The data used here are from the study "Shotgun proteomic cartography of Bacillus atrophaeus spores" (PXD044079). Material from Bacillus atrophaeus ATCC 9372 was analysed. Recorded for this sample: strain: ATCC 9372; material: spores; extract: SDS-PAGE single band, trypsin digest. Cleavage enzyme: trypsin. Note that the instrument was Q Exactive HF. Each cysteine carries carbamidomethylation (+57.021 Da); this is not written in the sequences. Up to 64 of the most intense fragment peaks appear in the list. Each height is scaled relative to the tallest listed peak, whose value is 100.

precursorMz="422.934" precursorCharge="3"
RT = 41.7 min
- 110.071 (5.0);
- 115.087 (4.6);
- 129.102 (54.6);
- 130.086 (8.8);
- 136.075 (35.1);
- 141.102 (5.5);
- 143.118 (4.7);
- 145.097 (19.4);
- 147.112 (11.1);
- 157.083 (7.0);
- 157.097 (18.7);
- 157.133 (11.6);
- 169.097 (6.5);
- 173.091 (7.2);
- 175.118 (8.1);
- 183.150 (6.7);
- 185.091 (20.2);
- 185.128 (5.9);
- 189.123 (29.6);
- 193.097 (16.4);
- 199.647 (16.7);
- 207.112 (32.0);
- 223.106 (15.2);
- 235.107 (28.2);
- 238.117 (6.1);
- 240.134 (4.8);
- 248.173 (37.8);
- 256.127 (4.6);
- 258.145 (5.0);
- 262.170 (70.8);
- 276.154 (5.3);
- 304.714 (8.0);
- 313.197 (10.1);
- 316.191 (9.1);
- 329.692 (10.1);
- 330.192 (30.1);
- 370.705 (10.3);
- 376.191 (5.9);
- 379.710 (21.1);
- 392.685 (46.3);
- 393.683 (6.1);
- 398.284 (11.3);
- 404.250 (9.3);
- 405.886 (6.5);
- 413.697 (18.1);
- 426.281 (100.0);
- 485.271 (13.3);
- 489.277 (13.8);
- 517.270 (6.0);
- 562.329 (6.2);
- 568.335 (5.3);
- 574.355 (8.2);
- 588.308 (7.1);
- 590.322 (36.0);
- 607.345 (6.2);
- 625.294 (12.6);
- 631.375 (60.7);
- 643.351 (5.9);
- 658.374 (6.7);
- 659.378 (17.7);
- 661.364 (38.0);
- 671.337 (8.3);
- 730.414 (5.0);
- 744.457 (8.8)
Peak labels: 129.102 = y1-H2O, 130.086 = y1-NH3, 147.112 = y1, 258.145 = y2-H2O, 262.170 = b5++, 276.154 = y2, 313.197 = b3, 316.191 = y6++, 398.284 = a4, 404.250 = y3, 426.281 = b4, 574.355 = y5, 631.375 = y6, 744.457 = y7
Putative peptide: GRVLPIGGLKEK, 99%
Theoretical neutral mass: 1265.7820 Da
Matched intensity: 35%
Cleavages seen: 8 of 11
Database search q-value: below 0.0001
Organism: Bacillus atrophaeus